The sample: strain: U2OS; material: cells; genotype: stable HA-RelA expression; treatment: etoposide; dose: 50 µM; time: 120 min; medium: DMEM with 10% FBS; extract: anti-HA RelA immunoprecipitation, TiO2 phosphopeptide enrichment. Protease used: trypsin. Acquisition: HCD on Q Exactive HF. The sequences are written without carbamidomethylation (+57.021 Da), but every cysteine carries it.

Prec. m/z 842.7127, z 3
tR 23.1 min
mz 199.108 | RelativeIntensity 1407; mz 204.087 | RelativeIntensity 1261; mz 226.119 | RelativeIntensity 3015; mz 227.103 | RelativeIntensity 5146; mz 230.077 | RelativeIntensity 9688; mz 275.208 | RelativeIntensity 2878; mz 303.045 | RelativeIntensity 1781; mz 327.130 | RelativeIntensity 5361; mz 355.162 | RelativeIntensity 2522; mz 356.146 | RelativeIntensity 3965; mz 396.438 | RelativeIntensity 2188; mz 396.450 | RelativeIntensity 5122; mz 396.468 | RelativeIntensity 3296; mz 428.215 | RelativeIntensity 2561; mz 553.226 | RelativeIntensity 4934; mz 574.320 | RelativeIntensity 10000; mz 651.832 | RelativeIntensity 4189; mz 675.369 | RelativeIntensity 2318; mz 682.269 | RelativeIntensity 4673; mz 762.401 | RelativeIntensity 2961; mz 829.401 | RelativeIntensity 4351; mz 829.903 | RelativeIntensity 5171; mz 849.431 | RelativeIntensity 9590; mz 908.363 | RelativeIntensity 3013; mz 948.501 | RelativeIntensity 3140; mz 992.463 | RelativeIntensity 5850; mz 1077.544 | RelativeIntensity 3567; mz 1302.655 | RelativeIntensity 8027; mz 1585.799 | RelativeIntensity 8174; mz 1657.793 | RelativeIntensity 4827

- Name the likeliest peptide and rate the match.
  1) DNSPEPNDPEEPQEVSSTPSDKK (99%)

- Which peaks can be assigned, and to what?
  internal-TP (199.108), internal-PQ (226.119), internal-PE (227.103), b2 (230.077), y2 (275.208), internal-PND (327.130), internal-EPQ (355.162), internal-PEE (356.146), internal-PSDK (428.215), internal-PEPND (553.226), y5 (574.320), y12^2 (651.832), y6 (675.369), internal-PNDPEE (682.269), y7 (762.401), y15^2 (829.401), y15^2 isotope (829.903), y8 (849.431), y9 (948.501), y18^2 (992.463), y10 (1077.544), y12 (1302.655), y15 (1657.793)

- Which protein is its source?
  Sp110 nuclear body protein (SP110, Q9HB58), residues 254 to 276.

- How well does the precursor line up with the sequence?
  +4.8 ppm, based on a calculated m/z of 842.7087.

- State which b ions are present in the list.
  b2.

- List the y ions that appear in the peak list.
  y2, y5, y6, y7, y8, y9, y10, y12, y15 and y18.